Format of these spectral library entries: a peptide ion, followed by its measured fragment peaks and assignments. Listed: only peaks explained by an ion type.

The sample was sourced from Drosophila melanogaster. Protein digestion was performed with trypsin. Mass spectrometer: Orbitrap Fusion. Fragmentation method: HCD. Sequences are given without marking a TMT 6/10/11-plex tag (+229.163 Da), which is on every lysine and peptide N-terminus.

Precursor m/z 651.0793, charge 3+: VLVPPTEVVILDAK
185.165		2 (internal LV-CO)
201.123		2 (internal EV-CO)
213.159		1 (internal LV)
229.118		3 (internal EV)
230.170		9 (cleaved tag)
278.149		13 (internal PPT-H2O)
296.160		3 (internal PPT)
329.238		4 (b1)
376.275		18 (y1)
425.202		15 (internal PPTE)
442.322		15 (b2)
447.312		40 (y2)
513.395		4 (a3)
524.270		5 (internal PPTEV)
541.390		100 (b3)
544.328		1 (y3-H2O)
562.339		47 (y3)
623.338		4 (internal PPTEVV)
638.443		2 (b4)
657.413		1 (y4-H2O)
675.422		33 (y4)
788.506		21 (y5)
818.532		9 (b6-H2O)
836.543		5 (b6)
887.575		6 (y6)
937.591		1 (a7)
965.585		37 (b7)
1064.653		9 (b8)
1163.721		3 (b9)
Certainty: confident

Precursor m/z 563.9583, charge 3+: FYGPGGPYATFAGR
120.081		8 (imm(F))
136.076		8 (imm(Y))
158.092		12 (y1-NH3)
175.119		38 (y1)
230.170		47 (cleaved tag)
286.151		9 (y3-NH3)
303.177		13 (y3)
349.243		9 (a1)
377.238		28 (b1)
450.246		24 (y4)
540.302		27 (b2)
551.293		52 (y5)
597.323		100 (b3)
604.320		9 (y6-H2O)
622.330		60 (y6)
751.397		29 (b5)
780.424		15 (a6)
785.394		35 (y7)
808.419		89 (b6)
882.447		14 (y8)
883.450		15 (y8 13C)
Certainty: confident

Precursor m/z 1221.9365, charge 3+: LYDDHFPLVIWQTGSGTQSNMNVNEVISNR
120.081		18 (imm(F))
159.091		12 (imm(W))
175.119		16 (y1)
183.149		34 (internal PL-CO)
211.144		44 (internal PL)
230.170		42 (cleaved tag)
289.161		9 (y2)
310.211		23 (internal PLV)
343.253		15 (b1)
376.193		22 (y3)
428.213		14 (b5-H2O++)
437.217		52 (b5++)
489.277		19 (y4)
506.316		9 (b2)
510.751		41 (b6++)
559.277		26 (b7++)
559.779		28 (b7++ 13C)
588.344		19 (y5)
615.818		33 (b8++)
621.344		32 (b3)
665.355		11 (b9++)
717.388		9 (y6)
718.357		11 (b4-H2O)
721.896		14 (b10++)
736.370		100 (b4)
831.428		20 (y7)
855.417		18 (b5-H2O)
873.429		64 (b5)
992.501		20 (b15-H2O++)
1002.483		10 (b6-H2O)
1020.496		55 (b6)
1044.540		12 (y9)
1230.630		9 (b8)
1231.638		10 (b8 13C)
1376.653		9 (y12)
1377.653		11 (y12 13C)
1907.885		9 (y18)
Certainty: confident